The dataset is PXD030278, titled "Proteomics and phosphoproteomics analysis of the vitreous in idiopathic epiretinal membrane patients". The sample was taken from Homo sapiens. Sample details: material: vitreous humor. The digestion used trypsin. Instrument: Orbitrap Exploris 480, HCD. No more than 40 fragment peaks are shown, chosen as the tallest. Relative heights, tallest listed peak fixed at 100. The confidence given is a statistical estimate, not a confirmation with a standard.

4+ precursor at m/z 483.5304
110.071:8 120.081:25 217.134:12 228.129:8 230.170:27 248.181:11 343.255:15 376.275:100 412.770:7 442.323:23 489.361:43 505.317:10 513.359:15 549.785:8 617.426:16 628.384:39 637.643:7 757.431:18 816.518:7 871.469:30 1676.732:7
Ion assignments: y1 (376.275); y2 (489.361); b4 (628.384); b6 (871.469); tag ion (230.170); imm(F) (120.081); b2 (442.323); b5 (757.431); y4 (617.426); b3 (513.359); b1 (343.255); y6 (816.518)
Top hit: [+229.1629]-LVADENPFAQGALK[+229.1629] (0.99)
Mods: a TMT 6/10/11-plex tag on the N-terminus and a TMT 6/10/11-plex tag on K14 | Error: -0.2 ppm | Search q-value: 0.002 | Protein: Gelsolin (GSN, P06396) | Location: 314-327 | Measured neutral mass: 1930.092 Da | Cleavage: one end was not made by the enzyme | Residues the ladder does not order: P7-F8, A9-Q10, G11-A12